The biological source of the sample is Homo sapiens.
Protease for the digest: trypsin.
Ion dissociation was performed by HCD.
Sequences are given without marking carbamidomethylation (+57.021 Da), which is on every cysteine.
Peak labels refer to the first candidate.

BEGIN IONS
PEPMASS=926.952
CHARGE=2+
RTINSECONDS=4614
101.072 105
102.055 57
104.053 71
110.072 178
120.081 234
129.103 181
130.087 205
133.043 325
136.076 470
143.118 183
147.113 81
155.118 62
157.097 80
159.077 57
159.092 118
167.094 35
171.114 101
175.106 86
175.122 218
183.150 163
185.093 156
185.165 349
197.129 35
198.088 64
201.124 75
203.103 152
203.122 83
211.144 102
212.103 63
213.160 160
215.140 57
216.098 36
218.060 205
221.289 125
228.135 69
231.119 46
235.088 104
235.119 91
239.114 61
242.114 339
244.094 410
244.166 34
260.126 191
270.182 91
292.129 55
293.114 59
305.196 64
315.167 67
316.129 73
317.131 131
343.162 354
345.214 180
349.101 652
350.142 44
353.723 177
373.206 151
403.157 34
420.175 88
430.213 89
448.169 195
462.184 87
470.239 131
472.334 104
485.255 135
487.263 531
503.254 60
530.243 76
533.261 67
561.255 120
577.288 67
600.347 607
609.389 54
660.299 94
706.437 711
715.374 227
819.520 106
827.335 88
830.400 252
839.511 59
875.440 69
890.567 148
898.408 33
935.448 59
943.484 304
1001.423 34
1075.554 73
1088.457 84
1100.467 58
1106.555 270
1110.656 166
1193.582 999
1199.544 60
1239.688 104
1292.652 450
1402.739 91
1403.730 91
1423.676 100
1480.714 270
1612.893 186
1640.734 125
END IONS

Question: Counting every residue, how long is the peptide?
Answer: 16 residues in total.

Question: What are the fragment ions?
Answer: y1 175.122; y4 487.263; y5 600.347; y6 715.374; y7 830.400; y8 943.484; y9 1106.555; y10 1193.582; y11 1292.652; y13 1480.714; y14 1640.734; b2 213.160; b4 430.213; b5 561.255; y4-NH3 470.239; a2 185.165; a5 533.261; CGM internal 349.101; VCGM internal 448.169; immonium Q 101.072; immonium M 104.053; immonium C(cam) 133.043; immonium Y 136.076

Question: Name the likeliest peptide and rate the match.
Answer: LVCGMVSYLN[Deamidated]DLPSQR (confidence 99%)

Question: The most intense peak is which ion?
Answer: The ion at m/z 1193.582 is y10, corresponding to the last 10 residues (SYLNDLPSQR), charge 1+.

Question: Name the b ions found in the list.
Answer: b2, b4 and b5.

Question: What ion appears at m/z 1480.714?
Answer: The ion y13 gives the peak at m/z 1480.714; it corresponds to the last 13 residues (GMVSYLNDLPSQR), charge 1+.

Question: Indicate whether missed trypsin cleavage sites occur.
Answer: No, none.